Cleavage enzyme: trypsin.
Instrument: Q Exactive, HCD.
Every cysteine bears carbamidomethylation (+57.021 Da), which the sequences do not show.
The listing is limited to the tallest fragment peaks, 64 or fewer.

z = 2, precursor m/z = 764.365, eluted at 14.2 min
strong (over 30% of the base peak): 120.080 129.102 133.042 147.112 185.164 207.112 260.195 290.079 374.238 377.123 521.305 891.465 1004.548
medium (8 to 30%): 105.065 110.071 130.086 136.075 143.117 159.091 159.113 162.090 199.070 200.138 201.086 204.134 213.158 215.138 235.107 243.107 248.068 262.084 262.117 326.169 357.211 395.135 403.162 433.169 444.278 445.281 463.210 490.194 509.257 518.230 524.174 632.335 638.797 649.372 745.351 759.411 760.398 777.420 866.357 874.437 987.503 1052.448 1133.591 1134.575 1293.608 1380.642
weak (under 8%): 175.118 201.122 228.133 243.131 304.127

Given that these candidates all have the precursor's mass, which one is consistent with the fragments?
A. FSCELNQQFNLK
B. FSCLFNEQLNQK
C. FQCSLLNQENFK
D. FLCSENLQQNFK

A, that is, FSCELNQQFNLK. Matched b and y ions stand at 14 for A, 7 for B, 2 for C and 4 for D.

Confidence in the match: almost certain, 99%
Fragment ions:
- y1, 147.112
- y2, 260.195
- y3, 374.238
- y4, 521.305
- y5, 649.372
- y6, 777.420
- y7, 891.465
- y8, 1004.548
- y9, 1133.591
- y10, 1293.608
- y11, 1380.642
- b2, 235.107
- b3, 395.135
- b4, 524.174
- y1-H2O, 129.102
- y1-NH3, 130.086
- y3-NH3, 357.211
- y5-NH3, 632.335
- y6-NH3, 760.398
- y7-NH3, 874.437
- y10-NH3^2, 638.797
- b3-H2O, 377.123
- a2, 207.112
- internal LN-CO, 200.138
- internal EL-CO, 215.138
- internal LN, 228.133
- internal NQ, 243.107
- internal EL, 243.131
- internal SC, 248.068
- internal CE-CO, 262.084
- internal FN, 262.117
- internal CE, 290.079
- internal CEL, 403.162
- internal SCEL, 490.194
- internal NQQF, 518.230
- F immonium, 120.080
- C(cam) immonium, 133.042